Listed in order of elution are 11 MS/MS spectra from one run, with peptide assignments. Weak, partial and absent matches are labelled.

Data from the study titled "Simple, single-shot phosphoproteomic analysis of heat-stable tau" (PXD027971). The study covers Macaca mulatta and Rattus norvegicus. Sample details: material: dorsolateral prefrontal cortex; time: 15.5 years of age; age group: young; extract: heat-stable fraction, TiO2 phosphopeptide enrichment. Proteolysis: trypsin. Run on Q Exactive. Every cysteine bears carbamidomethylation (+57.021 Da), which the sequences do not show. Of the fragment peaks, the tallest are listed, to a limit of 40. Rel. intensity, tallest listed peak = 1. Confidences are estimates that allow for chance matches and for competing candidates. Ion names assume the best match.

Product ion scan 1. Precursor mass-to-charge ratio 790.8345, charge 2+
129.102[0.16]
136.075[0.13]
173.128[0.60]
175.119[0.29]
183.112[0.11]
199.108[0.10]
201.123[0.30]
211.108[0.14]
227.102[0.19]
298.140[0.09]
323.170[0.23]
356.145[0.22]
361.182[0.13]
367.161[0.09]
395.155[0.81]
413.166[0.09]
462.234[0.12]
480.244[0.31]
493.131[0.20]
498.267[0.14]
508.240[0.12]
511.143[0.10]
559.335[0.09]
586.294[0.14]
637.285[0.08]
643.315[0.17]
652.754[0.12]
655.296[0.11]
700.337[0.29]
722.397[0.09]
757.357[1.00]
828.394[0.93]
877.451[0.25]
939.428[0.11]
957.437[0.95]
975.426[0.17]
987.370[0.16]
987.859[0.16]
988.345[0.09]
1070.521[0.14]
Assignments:
- y(1), 175.119
- y(3), 361.182
- y(5), 586.294
- y(6), 643.315
- y(7), 700.337
- y(8), 757.357
- y(9), 828.394
- y(10), 957.437
- y(11), 1070.521
- b(4), 511.143
- y(10)-H2O, 939.428
- b(2)-H2O, 211.108
- b(3)-H3PO4, 298.140
- b(4)-H3PO4, 413.166
- b(4)-H2O, 493.131
- b(6)-H3PO4, 655.296
- a(2), 201.123
First choice: EVS[Phospho]DIEAGGGPQGER [confident, 99%]

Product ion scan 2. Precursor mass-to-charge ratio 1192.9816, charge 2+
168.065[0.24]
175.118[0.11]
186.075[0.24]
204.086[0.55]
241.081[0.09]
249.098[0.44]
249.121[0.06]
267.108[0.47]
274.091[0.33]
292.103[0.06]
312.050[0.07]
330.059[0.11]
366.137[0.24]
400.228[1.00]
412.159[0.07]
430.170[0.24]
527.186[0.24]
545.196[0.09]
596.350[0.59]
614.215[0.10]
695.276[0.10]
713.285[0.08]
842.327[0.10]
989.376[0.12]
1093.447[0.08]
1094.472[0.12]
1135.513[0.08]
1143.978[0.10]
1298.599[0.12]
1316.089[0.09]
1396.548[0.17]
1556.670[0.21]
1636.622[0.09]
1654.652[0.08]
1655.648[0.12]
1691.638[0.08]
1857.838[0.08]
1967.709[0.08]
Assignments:
- y(1), 175.118
- y(3), 400.228
- y(5), 596.350
- y(9), 1093.447
- y(12), 1396.548
- y(14), 1654.652
- b(2), 267.108
- b(3), 430.170
- b(4), 545.196
- b(8), 989.376
- y(12)-H3PO4, 1298.599
- y(14)-H3PO4, 1556.670
- y(14)-H2O, 1636.622
- b(2)-H2O, 249.098
- b(3)-H2O, 412.159
- b(4)-H2O, 527.186
- b(5)-H2O, 614.215
- b(6)-H2O, 713.285
- b(7)-H2O, 842.327
- b(15)-H3PO4, 1691.638
- b(17)-H2O, 1967.709
- precursor-H3PO4 2+, 1143.978
- y(14) iso1, 1655.648
First choice: EHYDSVEESSESENS[Phospho]PVPQR [leaning, 75%]; or EHYDSVEESSES[Phospho]ENSPVPQR [doubtful, 10%]; or none of these [doubtful, 15%]
The doubt is over which residue is modified.

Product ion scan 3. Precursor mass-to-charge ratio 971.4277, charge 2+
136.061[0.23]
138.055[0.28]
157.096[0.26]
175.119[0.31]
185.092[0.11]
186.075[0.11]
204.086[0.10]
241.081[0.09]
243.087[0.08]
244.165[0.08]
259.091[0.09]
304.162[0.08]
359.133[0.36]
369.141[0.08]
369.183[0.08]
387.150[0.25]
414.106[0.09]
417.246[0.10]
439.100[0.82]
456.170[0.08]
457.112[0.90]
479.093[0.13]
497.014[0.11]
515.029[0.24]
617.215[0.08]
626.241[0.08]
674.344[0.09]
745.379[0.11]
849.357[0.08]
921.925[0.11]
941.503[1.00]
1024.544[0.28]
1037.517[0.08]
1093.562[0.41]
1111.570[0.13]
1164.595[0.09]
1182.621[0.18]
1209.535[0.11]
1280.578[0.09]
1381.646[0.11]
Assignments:
- y(1), 175.119
- y(2), 304.162
- y(3), 417.246
- y(5), 674.344
- y(6), 745.379
- y(8), 941.503
- y(10), 1209.535
- y(11), 1280.578
- y(12), 1381.646
- b(2), 185.092
- b(4), 387.150
- y(9)-H3PO4, 1024.544
- y(10)-H3PO4, 1111.570
- y(11)-H3PO4, 1182.621
- b(4)-H2O, 369.141
- b(5)-H2O, 456.170
- a(2), 157.096
First choice: SPSDSSTAST[Phospho]PVAEQIER [fairly confident, 95%]; or SPSDSSTAS[Phospho]TPVAEQIER [doubtful, 5%]
The doubt is over which residue is modified.

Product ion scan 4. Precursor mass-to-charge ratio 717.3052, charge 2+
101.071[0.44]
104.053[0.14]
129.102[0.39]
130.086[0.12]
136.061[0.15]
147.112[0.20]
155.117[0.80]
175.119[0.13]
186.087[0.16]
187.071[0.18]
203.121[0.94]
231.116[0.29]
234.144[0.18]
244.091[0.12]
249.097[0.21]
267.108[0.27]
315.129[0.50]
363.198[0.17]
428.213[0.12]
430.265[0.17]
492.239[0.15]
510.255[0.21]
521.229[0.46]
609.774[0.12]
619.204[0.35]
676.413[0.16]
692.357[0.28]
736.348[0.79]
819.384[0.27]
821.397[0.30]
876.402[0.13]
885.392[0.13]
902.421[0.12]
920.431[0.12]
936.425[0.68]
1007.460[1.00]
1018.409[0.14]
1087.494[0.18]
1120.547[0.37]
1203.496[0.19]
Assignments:
- y(1), 147.112
- y(4), 510.255
- y(6), 736.348
- y(8), 1018.409
- y(10), 1203.496
- b(2), 231.116
- y(1)-H2O, 129.102
- y(1)-NH3, 130.086
- y(4)-H2O, 492.239
- y(7)-H3PO4, 819.384
- y(8)-H3PO4, 920.431
- a(2), 203.121
- Imm-Q, 101.071
- Imm-M, 104.053
First choice: VMGQTT[Phospho]PESFEK [fairly confident, 90%]; or VMGQT[Phospho]TPESFEK [doubtful, 10%]
The doubt is over which residue is modified.
Probable second peptide in the scan: ADQLADESLESTR (2+), giving y(1) 175.119, b(2) 187.071, b(3) 315.129, y(3) 363.198, b(4) 428.213, y(6) 692.357, y(7) 821.397, y(8) 936.425, y(9) 1007.460, y(10) 1120.547

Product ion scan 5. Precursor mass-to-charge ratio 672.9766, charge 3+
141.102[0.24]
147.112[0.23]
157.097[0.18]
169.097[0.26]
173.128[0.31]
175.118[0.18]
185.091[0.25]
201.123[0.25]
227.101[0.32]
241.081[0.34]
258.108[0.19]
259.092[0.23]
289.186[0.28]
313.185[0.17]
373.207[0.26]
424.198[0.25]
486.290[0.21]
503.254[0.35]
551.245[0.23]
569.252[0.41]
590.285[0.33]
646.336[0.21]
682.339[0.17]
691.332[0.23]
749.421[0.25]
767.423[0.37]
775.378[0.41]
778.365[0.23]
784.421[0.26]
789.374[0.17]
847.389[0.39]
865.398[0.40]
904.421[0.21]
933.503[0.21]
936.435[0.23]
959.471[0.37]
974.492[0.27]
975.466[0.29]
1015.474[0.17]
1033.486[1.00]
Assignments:
- y(1), 175.118
- y(5), 503.254
- y(6), 590.285
- y(7), 691.332
- y(8), 778.365
- y(9), 865.398
- y(10), 936.435
- y(11), 1033.486
- y(9)-H2O, 847.389
- y(9)-H2O 2+, 424.198
- y(11)-H2O, 1015.474
- b(3)-H2O, 258.108
First choice: TSSESIIS[Phospho]VPASSTSGSPSR [doubtful, 30%]; or TS[Phospho]SESIISVPASSTSGSPSR [doubtful, 20%]; or TSSES[Phospho]IISVPASSTSGSPSR [doubtful, 15%]; or TSS[Phospho]ESIISVPASSTSGSPSR [doubtful, 15%]; or none of these [doubtful, 20%]
The doubt is over which residue is modified.

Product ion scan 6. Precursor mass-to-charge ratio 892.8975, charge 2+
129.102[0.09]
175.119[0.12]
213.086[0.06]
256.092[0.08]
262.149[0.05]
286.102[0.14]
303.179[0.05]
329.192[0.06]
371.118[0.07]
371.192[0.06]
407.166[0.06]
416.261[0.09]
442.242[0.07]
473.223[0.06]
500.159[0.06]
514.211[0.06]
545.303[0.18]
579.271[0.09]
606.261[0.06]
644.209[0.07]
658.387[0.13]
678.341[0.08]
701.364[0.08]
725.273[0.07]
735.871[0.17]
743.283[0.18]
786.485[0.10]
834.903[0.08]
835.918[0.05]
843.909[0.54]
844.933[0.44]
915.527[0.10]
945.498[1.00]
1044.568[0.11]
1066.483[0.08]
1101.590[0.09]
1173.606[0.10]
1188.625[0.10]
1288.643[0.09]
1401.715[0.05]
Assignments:
- y(1), 175.119
- y(2), 303.179
- y(3), 416.261
- y(4), 545.303
- y(5), 658.387
- y(6), 786.485
- y(7), 915.527
- y(8), 1044.568
- y(9), 1173.606
- y(10), 1288.643
- y(11), 1401.715
- y(11) 2+, 701.364
- y(12)-H3PO4 2+, 735.871
- b(3)-H3PO4, 286.102
- b(5)-H3PO4, 514.211
- precursor-H3PO4 2+, 843.909
- ELQ internal, 371.192
First choice: SES[Phospho]LDEEEKLELQR [fairly confident, 90%]; or S[Phospho]ESLDEEEKLELQR [doubtful, 5%]
The doubt is over which residue is modified.

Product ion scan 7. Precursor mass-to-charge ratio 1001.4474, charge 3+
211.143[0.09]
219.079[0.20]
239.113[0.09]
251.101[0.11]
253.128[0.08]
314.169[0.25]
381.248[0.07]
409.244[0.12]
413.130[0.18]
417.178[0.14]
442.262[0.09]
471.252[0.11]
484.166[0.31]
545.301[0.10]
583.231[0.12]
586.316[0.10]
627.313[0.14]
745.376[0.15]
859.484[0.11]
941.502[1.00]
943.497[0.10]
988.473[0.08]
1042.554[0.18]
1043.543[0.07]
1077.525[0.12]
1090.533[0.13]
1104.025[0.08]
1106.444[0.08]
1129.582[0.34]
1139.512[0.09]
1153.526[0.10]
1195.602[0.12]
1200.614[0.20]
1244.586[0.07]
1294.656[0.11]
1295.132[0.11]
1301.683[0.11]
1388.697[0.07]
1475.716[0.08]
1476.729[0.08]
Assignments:
- y(4), 545.301
- y(6), 745.376
- y(8), 941.502
- y(8) 2+, 471.252
- y(9), 1042.554
- y(10), 1129.582
- y(11), 1200.614
- y(13), 1388.697
- y(14), 1475.716
- b(2), 219.079
- b(4), 417.178
- b(6), 627.313
- y(21)-H3PO4 2+, 1139.512
- y(23)-H3PO4 2+, 1244.586
- PI internal, 211.143
- PTPI internal, 409.244
- y(14) iso1, 1476.729
First choice: M[Oxidation]APTPIPTRS[Phospho]PS[Phospho]DSSTASTPVAEQIER [tentative, 45%]; or M[Oxidation]APTPIPT[Phospho]RS[Phospho]PSDSSTASTPVAEQIER [doubtful, 30%]; or M[Oxidation]APTPIPTRS[Phospho]PSDS[Phospho]STASTPVAEQIER [doubtful, 10%]; or M[Oxidation]APTPIPT[Phospho]RSPS[Phospho]DSSTASTPVAEQIER [doubtful, 5%]
The doubt is over which residue is modified.

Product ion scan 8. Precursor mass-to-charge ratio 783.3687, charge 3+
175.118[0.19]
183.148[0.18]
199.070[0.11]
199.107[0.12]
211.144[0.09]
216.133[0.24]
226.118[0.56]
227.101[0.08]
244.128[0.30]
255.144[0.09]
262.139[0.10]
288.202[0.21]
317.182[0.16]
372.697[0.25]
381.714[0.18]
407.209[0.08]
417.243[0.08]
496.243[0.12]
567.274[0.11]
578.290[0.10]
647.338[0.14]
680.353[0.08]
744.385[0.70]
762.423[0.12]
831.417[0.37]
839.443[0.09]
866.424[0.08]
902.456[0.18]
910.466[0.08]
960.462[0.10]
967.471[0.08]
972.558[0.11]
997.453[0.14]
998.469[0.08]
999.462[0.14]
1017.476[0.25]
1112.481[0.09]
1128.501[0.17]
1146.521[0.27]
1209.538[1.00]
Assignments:
- y(1), 175.118
- y(2), 288.202
- y(3), 417.243
- y(5), 647.338
- y(6), 744.385
- y(6) 2+, 372.697
- y(7), 831.417
- y(8), 902.456
- y(9), 1017.476
- y(10), 1146.521
- b(2), 216.133
- b(3), 317.182
- y(7)-H2O 2+, 407.209
- y(9)-H2O, 999.462
- y(10)-H2O, 1128.501
- y(18)-H3PO4 2+, 967.471
- b(2)-NH3, 199.107
- PI-CO internal, 183.148
- PI internal, 211.144
First choice: SKTPPSNLS[Phospho]PIEDASPTEELR [fairly confident, 90%]; or SKTPPS[Phospho]NLSPIEDASPTEELR [doubtful, 10%]
The doubt is over which residue is modified.

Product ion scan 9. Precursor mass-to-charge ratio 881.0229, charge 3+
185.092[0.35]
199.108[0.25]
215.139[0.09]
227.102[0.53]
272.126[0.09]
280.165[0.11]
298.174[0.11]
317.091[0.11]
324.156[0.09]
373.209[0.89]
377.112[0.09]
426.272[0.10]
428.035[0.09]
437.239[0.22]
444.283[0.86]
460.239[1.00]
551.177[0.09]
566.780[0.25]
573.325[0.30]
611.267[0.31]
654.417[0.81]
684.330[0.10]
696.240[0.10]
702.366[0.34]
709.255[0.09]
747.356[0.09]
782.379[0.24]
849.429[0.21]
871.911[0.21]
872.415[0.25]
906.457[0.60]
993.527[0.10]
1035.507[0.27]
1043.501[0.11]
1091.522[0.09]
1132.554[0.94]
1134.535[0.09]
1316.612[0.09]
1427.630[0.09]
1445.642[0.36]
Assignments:
- y(3), 373.209
- y(4), 460.239
- y(5), 573.325
- y(6), 702.366
- y(7), 849.429
- y(8), 906.457
- y(9), 1035.507
- y(10), 1132.554
- y(10) 2+, 566.780
- b(5), 551.177
- y(12)-H3PO4, 1316.612
- y(13)-H3PO4, 1445.642
- y(16)-H3PO4 2+, 871.911
- b(3)-H2O, 317.091
- SP internal, 185.092
- PE-CO internal, 199.108
- PE internal, 227.102
- SPS internal, 272.126
- PSI-H2O internal, 280.165
- PSI internal, 298.174
- CSE internal, 377.112
- y(16)-H3PO4 2+ iso1, 872.415
First choice: SSCSEYSPSIES[Phospho]DPEGFEISPEK [leaning, 65%]; or SSCSEYSPS[Phospho]IESDPEGFEISPEK [doubtful, 25%]; or SSCSEYS[Phospho]PSIESDPEGFEISPEK [doubtful, 5%]
The doubt is over which residue is modified.

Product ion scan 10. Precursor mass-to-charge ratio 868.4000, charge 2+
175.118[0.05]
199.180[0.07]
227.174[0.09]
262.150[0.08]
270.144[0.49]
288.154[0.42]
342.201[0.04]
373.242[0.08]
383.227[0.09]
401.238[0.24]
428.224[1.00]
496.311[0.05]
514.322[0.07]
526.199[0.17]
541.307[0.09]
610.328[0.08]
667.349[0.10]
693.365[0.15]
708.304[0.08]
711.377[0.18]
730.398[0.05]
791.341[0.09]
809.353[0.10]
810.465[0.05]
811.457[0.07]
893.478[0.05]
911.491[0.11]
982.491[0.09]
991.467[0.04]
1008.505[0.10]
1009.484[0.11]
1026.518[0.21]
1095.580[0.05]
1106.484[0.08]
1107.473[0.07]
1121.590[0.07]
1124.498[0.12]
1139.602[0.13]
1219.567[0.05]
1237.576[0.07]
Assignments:
- y(1), 175.118
- y(2), 262.150
- y(4), 526.199
- b(3), 288.154
- b(4), 401.238
- b(5), 514.322
- b(7), 730.398
- y(4)-H3PO4, 428.224
- y(5)-H3PO4, 541.307
- y(6)-H3PO4, 708.304
- y(7)-H3PO4, 809.353
- y(10)-H3PO4, 1124.498
- y(11)-H3PO4, 1237.576
- b(3)-H2O, 270.144
- b(4)-H2O, 383.227
- b(5)-H2O, 496.311
- b(8)-H2O, 811.457
- a(4), 373.242
- LL-CO internal, 199.180
- LL internal, 227.174
- LLD internal, 342.201
First choice: SSLLLDTVTS[Phospho]IPS[Phospho]SR [leaning, 75%]; or SSLLLDTVTS[Phospho]IPSS[Phospho]R [doubtful, 15%]; or SSLLLDTVT[Phospho]SIPS[Phospho]SR [doubtful, 5%]
The doubt is over which residue is modified.

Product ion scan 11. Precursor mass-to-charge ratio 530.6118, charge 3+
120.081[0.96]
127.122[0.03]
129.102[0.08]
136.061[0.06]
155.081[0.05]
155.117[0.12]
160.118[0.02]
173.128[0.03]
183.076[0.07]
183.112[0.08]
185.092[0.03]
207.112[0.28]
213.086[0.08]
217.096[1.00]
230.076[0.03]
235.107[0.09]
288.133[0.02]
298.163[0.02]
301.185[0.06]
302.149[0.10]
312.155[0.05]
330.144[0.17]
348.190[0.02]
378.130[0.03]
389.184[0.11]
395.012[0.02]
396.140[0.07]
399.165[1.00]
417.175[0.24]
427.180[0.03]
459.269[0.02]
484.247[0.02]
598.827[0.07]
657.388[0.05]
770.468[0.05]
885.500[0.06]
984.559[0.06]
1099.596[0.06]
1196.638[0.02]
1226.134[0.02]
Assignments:
- y(3), 301.185
- y(6), 657.388
- y(7), 770.468
- y(8), 885.500
- y(9), 984.559
- y(10), 1099.596
- y(11), 1196.638
- y(11) 2+, 598.827
- y(1)-H2O, 129.102
- b(2)-H3PO4, 183.112
First choice: IS[Phospho]IPDVDLDLKGPK [fairly confident, 90%]